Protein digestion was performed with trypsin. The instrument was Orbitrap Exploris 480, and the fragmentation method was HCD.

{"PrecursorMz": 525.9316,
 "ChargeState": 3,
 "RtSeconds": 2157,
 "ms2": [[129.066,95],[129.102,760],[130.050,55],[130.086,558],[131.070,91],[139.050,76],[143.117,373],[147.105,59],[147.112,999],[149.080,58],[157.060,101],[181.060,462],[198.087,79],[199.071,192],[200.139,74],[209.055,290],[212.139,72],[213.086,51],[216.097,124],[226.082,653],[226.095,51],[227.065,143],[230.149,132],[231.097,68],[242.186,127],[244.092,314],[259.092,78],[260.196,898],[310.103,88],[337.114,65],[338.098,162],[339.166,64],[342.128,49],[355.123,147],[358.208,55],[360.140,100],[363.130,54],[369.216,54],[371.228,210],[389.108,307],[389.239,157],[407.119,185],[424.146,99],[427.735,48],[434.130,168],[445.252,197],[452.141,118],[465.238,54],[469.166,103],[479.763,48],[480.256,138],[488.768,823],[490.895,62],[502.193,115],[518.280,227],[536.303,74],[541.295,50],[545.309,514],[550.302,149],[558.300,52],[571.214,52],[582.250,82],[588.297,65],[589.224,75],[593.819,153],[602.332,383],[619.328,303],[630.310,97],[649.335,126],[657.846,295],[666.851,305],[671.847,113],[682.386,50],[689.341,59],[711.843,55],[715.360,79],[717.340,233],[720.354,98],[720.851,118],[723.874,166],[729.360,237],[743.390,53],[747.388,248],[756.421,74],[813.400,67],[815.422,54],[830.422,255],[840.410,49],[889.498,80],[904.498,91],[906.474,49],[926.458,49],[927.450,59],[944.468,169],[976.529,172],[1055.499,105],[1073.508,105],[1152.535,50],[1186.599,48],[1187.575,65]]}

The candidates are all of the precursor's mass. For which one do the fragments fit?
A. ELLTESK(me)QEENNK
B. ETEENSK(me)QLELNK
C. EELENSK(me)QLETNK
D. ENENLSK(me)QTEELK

Answer: D (ENENLSK(me)QTEELK).

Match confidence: 90%
Ions assigned:
m/z 147.112: y1
m/z 260.196: y2
m/z 389.239: y3
m/z 518.280: y4
m/z 619.328: y5
m/z 747.388: y6
m/z 889.498: y7
m/z 445.252: y7^2
m/z 976.529: y8
m/z 488.768: y8^2
m/z 545.309: y9^2
m/z 602.332: y10^2
m/z 666.851: y11^2
m/z 723.874: y12^2
m/z 244.092: b2
m/z 129.102: y1-H2O
m/z 130.086: y1-NH3
m/z 242.186: y2-H2O
m/z 371.228: y3-H2O
m/z 479.763: y8-H2O^2
m/z 480.256: y8-NH3^2
m/z 536.303: y9-H2O^2
m/z 593.819: y10-NH3^2
m/z 657.846: y11-H2O^2
m/z 715.360: y12-NH3^2
m/z 226.082: b2-H2O
m/z 227.065: b2-NH3
m/z 355.123: b3-H2O
m/z 469.166: b4-H2O
m/z 582.250: b5-H2O
m/z 216.097: a2
m/z 212.139: internal-SK(me)-H2O
m/z 213.086: internal-TE-H2O
m/z 230.149: internal-SK(me)
m/z 231.097: internal-TE
m/z 259.092: internal-EE
m/z 342.128: internal-TEE-H2O
m/z 358.208: internal-SK(me)Q
m/z 360.140: internal-TEE